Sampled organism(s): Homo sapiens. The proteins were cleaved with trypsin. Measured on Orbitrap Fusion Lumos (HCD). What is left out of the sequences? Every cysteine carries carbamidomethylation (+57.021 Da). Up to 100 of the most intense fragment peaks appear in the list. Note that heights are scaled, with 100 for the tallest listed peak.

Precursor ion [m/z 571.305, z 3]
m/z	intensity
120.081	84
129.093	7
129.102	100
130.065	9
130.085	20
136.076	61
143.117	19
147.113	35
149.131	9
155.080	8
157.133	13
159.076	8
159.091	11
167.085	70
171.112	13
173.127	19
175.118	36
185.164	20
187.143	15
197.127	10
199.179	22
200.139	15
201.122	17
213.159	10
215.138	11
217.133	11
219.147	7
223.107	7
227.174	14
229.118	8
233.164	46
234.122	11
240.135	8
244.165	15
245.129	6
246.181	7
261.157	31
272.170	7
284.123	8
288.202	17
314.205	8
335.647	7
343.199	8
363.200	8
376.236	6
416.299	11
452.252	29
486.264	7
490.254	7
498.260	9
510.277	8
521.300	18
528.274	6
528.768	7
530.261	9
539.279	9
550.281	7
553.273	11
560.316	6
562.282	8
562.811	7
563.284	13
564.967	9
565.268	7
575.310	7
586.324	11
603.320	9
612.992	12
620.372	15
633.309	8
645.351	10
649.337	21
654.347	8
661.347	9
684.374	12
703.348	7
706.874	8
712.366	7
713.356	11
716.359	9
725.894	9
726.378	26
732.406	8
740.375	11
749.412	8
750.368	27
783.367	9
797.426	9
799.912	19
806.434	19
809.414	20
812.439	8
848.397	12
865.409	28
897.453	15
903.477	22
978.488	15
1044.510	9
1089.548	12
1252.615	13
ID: LFAKYGEPGEVFINK (prob. 99%)
Monoisotopic mass: 1710.8981 Da | Share of listed intensity explained: 39% | Observed mass: 1710.893 Da
Peak identities:
y1-18: 129.102
immonium F: 120.081
immonium Y: 136.076
a2: 233.164
y1: 147.113
b2: 261.157
y8^2+: 452.252
b13^2+: 726.378
y8: 903.477
b7: 809.414
y1-17: 130.085
y14^2+: 799.912
y7: 806.434
y4: 521.300
y5: 620.372
y11: 1252.615
y10: 1089.548
internal-PGEVF: 530.261
internal-GEP: 284.123
internal-AKY: 363.200
y6: 749.412